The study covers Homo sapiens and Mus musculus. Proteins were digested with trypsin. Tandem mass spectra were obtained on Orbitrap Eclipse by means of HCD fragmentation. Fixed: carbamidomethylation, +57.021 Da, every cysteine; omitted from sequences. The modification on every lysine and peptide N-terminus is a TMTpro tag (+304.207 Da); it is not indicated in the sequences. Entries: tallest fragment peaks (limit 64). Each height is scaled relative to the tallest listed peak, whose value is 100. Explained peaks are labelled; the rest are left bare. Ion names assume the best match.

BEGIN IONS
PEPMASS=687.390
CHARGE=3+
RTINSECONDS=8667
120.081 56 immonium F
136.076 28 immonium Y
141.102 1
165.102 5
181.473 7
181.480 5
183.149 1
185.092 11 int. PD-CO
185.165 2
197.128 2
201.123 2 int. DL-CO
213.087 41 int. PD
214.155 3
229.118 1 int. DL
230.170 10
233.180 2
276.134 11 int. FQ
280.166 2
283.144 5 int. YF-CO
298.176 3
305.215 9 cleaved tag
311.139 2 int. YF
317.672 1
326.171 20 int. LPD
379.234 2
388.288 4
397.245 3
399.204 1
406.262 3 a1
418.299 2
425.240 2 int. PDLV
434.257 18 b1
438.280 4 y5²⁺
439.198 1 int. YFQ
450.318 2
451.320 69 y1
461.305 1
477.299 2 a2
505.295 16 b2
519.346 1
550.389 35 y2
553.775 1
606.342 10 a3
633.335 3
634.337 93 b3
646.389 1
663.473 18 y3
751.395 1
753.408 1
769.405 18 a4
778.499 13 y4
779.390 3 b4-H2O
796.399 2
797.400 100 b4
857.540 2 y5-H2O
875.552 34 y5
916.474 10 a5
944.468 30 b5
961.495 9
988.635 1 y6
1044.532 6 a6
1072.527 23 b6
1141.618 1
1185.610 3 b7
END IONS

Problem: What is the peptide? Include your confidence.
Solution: EAEYFQLPDLVK, probability 99%

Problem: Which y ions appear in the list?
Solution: y1, y2, y3, y4, y5 and y6.

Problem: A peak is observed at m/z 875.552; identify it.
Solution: At m/z 875.552 the ion is y5, which denotes the last 5 residues (PDLVK), charge 1+.